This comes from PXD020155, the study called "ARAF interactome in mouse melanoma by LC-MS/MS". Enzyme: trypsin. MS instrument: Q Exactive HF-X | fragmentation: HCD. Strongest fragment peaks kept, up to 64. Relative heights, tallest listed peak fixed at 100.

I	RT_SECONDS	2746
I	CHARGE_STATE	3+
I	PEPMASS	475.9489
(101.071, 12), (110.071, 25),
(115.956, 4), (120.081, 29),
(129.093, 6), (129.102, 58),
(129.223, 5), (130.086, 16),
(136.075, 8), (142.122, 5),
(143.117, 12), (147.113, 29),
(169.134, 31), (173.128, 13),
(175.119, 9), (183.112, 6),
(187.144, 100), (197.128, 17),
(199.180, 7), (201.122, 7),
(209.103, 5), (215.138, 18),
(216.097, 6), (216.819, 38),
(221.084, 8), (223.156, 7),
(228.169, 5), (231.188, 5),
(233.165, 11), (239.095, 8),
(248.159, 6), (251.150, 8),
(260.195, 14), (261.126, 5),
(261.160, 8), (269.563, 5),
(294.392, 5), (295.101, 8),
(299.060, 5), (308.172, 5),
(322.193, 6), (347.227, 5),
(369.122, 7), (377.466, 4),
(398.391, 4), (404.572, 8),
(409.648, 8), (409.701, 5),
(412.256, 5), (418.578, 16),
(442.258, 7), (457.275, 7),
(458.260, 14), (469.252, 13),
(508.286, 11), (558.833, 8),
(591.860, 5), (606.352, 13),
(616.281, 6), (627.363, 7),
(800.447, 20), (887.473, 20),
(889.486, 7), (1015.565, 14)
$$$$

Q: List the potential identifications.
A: TIPVKSPNLSEIK
Assignment confidence: very high

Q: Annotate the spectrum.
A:
129.102: y1-18
130.086: y1-17
147.113: y1
187.144: a2
197.128: b2-18
215.138: b2
260.195: y2
404.572: y11^3
412.256: internal PVKS
458.260: y4-18
508.286: y9^2
606.352: y11^2
800.447: y7
887.473: y8
1015.565: y9